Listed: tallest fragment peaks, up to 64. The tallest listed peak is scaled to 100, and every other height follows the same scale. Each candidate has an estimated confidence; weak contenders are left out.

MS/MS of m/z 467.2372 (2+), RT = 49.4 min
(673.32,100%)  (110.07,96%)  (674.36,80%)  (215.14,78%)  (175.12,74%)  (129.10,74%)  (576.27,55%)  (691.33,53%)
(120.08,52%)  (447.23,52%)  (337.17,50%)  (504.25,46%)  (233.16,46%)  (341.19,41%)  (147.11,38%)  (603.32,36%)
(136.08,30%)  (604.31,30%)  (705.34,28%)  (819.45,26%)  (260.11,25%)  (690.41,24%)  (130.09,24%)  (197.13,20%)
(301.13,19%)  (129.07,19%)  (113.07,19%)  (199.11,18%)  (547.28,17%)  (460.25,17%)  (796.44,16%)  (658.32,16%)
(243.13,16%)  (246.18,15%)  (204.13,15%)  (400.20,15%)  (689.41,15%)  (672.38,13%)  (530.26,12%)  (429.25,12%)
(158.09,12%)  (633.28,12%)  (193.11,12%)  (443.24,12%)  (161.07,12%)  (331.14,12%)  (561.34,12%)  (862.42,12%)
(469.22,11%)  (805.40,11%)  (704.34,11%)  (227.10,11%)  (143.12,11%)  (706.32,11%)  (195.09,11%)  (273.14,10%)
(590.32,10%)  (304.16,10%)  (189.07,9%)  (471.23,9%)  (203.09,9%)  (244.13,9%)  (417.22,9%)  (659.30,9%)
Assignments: 147.11 is y1 +K; 204.13 is y2 +G; 341.19 is y3 +H; 504.25 is y4 +Y; 603.32 is y5 +V; 674.36 is y6 +A; 805.40 is y7 +M; 862.42 is y8 +G; 129.07 is b2 +AG; 260.11 is b3 +M; 331.14 is b4 +A; 129.10 is y1-H2O; 130.09 is y1-NH3; 400.20 is internal VYH; 471.23 is internal AVYH; 110.07 is imm. H; 136.08 is imm. Y
Likeliest peptide: AGMAVYHGK
Assignment confidence: 90%
Mods: none
Mass error: +6.4 ppm
Explained intensity: 35%
Cleavages seen: 8 of 8
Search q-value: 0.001
From protein: E3 ubiquitin-protein ligase NEDD4 (Nedd4, P46935)
Position in protein: 629-637
Precursor neutral mass: 932.460 Da
Specificity: one end was not made by the enzyme
Residues whose order the peaks leave open: none

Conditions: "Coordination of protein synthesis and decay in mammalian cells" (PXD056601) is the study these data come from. The sample analysed here came from Mus musculus. The protease here was trypsin. Peptides were fragmented with HCD and the spectra were recorded on Orbitrap Exploris 480.